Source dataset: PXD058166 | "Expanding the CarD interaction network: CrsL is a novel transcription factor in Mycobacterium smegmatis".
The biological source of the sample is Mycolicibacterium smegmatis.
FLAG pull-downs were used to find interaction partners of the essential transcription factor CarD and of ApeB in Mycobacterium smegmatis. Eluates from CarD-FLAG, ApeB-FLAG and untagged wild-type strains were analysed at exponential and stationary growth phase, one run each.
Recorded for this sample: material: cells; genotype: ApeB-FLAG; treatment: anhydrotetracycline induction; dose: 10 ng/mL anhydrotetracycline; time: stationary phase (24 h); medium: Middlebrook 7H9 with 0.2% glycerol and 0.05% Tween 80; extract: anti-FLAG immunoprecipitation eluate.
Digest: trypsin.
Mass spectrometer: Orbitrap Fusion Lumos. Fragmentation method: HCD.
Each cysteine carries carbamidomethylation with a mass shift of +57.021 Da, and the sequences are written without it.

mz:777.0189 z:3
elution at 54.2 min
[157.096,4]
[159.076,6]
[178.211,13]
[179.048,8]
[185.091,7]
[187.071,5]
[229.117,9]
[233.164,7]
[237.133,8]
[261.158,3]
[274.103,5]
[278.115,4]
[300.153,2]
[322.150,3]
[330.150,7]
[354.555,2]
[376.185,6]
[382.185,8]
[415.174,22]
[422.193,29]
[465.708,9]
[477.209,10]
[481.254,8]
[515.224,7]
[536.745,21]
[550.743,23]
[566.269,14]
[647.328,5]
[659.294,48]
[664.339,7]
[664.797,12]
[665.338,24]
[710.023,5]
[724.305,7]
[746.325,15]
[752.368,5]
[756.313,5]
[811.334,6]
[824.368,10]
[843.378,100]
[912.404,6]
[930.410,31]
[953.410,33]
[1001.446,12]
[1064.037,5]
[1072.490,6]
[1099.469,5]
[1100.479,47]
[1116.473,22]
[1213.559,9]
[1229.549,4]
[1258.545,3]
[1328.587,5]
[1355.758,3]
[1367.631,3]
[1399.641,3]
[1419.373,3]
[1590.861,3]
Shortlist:
- AASPHSLCEFIDASPSPFHVC, probability 99%
Modified residues: only the fixed ones
Monoisotopic mass: 2328.0303 Da
Error: +1.9 ppm
Bond coverage: 13 of 20
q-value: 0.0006
Source protein: Probable M18 family aminopeptidase 2 (apeB, I7FLC6)
Position in protein: 2-22
Protein's organism: Mycolicibacterium smegmatis
Precursor neutral mass: 2328.035 Da
Order not shown by the fragments: A1-L7, P17-F18
Annotation:
157.096: SP-CO internal
159.076: AS internal
179.048: y1
185.091: SP internal
187.071: DA internal
229.117: ID internal
233.164: FI-CO internal
237.133: HV internal
261.158: FI internal
274.103: DAS internal
278.115: y2
300.153: IDA internal
322.150: SPH internal
330.150: y5^2+
376.185: FID internal
382.185: PFH internal
415.174: y3
422.193: y7^2+
465.708: y8^2+
477.209: b9^2+
481.254: PFHV internal
550.743: b10^2+
566.269: PSPFH internal
659.294: y5
664.339: b7
664.797: b12^2+
665.338: PSPFHV internal
724.305: PHSLCE internal
746.325: y6
824.368: b8
843.378: y7
912.404: y8-H2O
930.410: y8
953.410: b9
1001.446: y9
1072.490: a10
1100.479: b10
1116.473: y10
1213.559: b11
1229.549: y11
1328.587: b12